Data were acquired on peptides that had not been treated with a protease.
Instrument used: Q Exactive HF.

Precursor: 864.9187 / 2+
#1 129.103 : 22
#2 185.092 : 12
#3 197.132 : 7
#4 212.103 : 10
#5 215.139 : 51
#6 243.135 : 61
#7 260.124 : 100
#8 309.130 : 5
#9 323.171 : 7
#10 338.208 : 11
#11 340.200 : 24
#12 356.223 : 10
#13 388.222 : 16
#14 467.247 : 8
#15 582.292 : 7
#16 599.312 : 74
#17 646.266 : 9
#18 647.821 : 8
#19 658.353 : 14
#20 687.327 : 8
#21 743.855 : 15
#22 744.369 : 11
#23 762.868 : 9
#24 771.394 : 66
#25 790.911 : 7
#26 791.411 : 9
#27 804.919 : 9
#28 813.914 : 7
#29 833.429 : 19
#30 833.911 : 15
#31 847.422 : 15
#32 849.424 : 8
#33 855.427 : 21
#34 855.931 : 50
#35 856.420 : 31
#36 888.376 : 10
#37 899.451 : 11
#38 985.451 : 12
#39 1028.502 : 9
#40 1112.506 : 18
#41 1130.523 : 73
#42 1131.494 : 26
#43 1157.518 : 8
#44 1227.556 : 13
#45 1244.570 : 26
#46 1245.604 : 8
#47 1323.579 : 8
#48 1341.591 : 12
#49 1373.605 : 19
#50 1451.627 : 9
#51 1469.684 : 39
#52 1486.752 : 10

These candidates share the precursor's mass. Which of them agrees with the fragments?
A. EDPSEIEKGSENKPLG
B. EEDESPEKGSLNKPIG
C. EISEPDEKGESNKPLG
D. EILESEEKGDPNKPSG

Pick D, EILESEEKGDPNKPSG.

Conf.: 99%
Labelled peaks: 260.124 = y3; 388.222 = y4; 599.312 = y6; 771.394 = y8; 899.451 = y9; 1028.502 = y10; 1157.518 = y11; 1244.570 = y12; 1373.605 = y13; 687.327 = y13++; 1486.752 = y14; 743.855 = y14++; 243.135 = b2; 356.223 = b3; 1130.523 = b10; 1227.556 = b11; 1341.591 = b12; 1469.684 = b13; 582.292 = y6-NH3; 791.411 = y15-H2O++; 338.208 = b3-H2O; 467.247 = b4-H2O; 1112.506 = b10-H2O; 1323.579 = b12-H2O; 215.139 = a2; 855.931 = prec-H2O++; 856.420 = prec-NH3++; 185.092 = int(PS); 212.103 = int(PN); 340.200 = int(PNK); 744.369 = y14++ isotope